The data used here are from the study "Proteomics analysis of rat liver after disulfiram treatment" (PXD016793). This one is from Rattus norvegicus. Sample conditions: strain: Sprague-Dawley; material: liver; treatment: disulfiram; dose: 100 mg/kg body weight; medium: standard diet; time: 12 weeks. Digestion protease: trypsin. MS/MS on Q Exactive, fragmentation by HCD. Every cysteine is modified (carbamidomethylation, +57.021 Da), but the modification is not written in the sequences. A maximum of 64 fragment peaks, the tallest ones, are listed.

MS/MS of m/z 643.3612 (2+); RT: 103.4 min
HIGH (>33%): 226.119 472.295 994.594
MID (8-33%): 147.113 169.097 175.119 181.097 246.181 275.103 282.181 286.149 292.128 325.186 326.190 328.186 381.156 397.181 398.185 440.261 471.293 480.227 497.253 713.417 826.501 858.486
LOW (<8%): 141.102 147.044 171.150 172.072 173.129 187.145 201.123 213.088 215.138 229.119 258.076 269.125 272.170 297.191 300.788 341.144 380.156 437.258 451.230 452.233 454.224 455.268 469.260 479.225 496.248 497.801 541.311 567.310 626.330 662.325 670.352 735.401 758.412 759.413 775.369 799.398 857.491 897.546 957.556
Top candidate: YQPALPENILK
Confidence: 99%
Modifications: none; Mass error: +0.0 ppm; Backbone bonds with an ion: 7 of 10; Organism: Rattus norvegicus; Neutral mass: 1284.708 Da; Order not fixed by the main ion series: Y1-Q2, N8-L10
Ion assignments: 994.594 = y(9) | 713.417 = y(6) | 292.128 = b(2) | 147.113 = y(1) | 275.103 = b(2)-17 | 826.501 = y(7) | 670.352 = b(6) | 799.398 = b(7) | 497.801 = y(9)^2 | 897.546 = y(8)